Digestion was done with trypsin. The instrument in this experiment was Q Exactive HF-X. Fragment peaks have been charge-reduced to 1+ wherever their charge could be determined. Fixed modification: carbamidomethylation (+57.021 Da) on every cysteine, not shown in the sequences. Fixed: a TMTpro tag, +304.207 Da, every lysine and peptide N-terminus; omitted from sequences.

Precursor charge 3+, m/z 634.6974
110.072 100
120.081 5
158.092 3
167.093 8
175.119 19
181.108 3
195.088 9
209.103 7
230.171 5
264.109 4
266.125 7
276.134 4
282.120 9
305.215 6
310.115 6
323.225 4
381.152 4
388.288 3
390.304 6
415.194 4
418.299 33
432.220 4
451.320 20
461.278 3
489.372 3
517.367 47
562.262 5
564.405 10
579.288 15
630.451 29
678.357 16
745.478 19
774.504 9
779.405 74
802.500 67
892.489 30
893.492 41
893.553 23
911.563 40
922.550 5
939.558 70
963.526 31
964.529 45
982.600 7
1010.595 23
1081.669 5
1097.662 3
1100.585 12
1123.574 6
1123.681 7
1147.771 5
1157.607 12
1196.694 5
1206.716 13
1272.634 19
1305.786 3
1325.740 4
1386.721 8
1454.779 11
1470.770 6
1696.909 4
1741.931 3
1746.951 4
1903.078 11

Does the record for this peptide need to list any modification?
Modified: yes (deamidation on N4).

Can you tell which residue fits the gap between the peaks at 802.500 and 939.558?
A difference of 137.058 is observed; it matches histidine (H), residue mass 137.059.

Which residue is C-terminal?
Arginine, symbol R.

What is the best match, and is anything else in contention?
LVIN(deam)GHAITVFQER 0.99

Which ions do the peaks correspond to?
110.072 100 immonium H
120.081 5 immonium F
158.092 3 y1-NH3
167.093 8 internal-GH-CO
175.119 19 y1
181.108 3 internal-HA-CO
195.088 9 internal-GH
209.103 7 internal-HA
230.171 5 unassigned
264.109 4 unassigned
266.125 7 internal-GHA
276.134 4 internal-FQ
282.120 9 unassigned
305.215 6 tag ion
310.115 6 internal-N(deam)GH
323.225 4 unassigned
381.152 4 internal-N(deam)GHA
388.288 3 unassigned
390.304 6 a1
415.194 4 y3-NH3
418.299 33 b1
432.220 4 y3
451.320 20 unassigned
461.278 3 b6-H2O 2+
489.372 3 a2
517.367 47 b2
562.262 5 y4-NH3
564.405 10 unassigned
579.288 15 y4
630.451 29 b3
678.357 16 y5
745.478 19 b4
774.504 9 a5
779.405 74 y6
802.500 67 b5
892.489 30 y7
893.492 41 unassigned
893.553 23 unassigned
911.563 40 a6
922.550 5 unassigned
939.558 70 b6
963.526 31 y8
964.529 45 unassigned
982.600 7 a7
1010.595 23 b7
1081.669 5 unassigned
1097.662 3 unassigned
1100.585 12 y9
1123.574 6 unassigned
1123.681 7 b8
1147.771 5 unassigned
1157.607 12 y10
1196.694 5 unassigned
1206.716 13 b9-H2O
1272.634 19 y11
1305.786 3 b10-H2O
1325.740 4 unassigned
1386.721 8 unassigned
1454.779 11 unassigned
1470.770 6 unassigned
1696.909 4 unassigned
1741.931 3 unassigned
1746.951 4 unassigned
1903.078 11 unassigned